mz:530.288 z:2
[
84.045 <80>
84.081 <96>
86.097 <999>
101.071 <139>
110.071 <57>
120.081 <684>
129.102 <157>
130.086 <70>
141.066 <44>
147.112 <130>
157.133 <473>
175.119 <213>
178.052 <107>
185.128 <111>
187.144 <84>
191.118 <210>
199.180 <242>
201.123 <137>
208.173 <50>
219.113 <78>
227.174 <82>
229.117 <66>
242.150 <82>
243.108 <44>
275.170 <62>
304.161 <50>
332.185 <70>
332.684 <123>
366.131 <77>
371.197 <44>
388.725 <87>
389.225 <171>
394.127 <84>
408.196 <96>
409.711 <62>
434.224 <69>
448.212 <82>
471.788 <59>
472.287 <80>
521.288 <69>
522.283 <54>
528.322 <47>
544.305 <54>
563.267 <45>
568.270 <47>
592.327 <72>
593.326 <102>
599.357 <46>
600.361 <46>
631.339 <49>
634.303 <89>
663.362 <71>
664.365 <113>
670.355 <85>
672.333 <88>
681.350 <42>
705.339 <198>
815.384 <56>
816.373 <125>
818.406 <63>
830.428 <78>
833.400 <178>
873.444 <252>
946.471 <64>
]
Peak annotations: 86.10 is imm L/I, 199.18 is a2, 705.34 is y7, 833.40 is y8, 129.10 is y1-H2O, 101.07 is imm Q, 147.11 is y1, 816.37 is y8-NH3, 408.20 is y8-H2O²⁺, 84.08 is imm K-NH3, 634.30 is y6, 227.17 is b2, 84.05 is imm E-H2O, 130.09 is y1-NH3, 434.22 is y4, 815.38 is y8-H2O, 563.27 is y5
Top hit: ILQAAEATDK
Chance of being right: 0.99
Modifications: none; Theoretical neutral mass: 1058.5608 Da; Share of listed intensity explained: 37%; Backbone bonds with an ion: 6 of 9; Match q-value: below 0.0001; Taxon: Amycolatopsis mediterranei; Residues whose order the peaks leave open: A7-D9

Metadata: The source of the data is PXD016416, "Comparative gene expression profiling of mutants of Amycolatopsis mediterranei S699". The origin of the sample is Amycolatopsis mediterranei S699. Sample conditions: material: cells. Cleavage enzyme: trypsin. Instrument used: Q Exactive.